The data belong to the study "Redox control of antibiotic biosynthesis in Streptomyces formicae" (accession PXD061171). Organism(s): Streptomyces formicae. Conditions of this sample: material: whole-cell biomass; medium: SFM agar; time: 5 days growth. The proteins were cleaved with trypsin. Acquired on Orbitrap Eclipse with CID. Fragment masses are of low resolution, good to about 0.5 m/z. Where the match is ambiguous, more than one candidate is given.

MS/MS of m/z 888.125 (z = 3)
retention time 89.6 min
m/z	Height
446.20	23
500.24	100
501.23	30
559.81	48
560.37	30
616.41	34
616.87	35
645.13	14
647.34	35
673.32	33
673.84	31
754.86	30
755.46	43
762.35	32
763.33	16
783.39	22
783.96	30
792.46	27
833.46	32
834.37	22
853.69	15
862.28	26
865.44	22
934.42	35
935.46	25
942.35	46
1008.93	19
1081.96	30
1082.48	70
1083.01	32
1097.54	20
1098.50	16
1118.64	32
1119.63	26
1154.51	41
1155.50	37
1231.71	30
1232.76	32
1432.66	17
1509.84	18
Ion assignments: 500.24 [y4] | 647.34 [y5 +F] | 762.35 [y6 +D] | 833.46 [y7 +A] | 934.42 [y8 +T] | 1097.54 [y9 +Y] | 1154.51 [y10 +G] | 792.46 [b5] | 446.20 [b6++ +V] | 1118.64 [b8 +QV] | 1231.71 [b9 +L] | 645.13 [b10++ +G] | 673.32 [b11++ +G] | 754.86 [b12++ +Y] | 783.39 [b13++ +G] | 865.44 [b14++ +Y] | 1008.93 [b17++ +TAD] | 1082.48 [b18++ +F] | 501.23 [y4 M+1] | 763.33 [y6 M+1] | 935.46 [y8 M+1] | 1098.50 [y9 M+1] | 1119.63 [b8 M+1] | 1155.50 [y10 M+1]
Sequences that fit:
- (+304.21)-VTTDAVQVLGGYGYTADFPVER: fairly confident
Elemental formula: C114[13C]7H185N27[15N]2O38
Intensity explained: 61%
Cleavages seen: 13 of 21
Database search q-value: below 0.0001
Source protein: Butyryl-CoA dehydrogenase (KY5_1171c, A0A291Q396)
Species: Streptomyces formicae
Measured neutral mass: 2661.353 Da
Stretches of unproven order: V1-A5, Q7-V8, P19-R22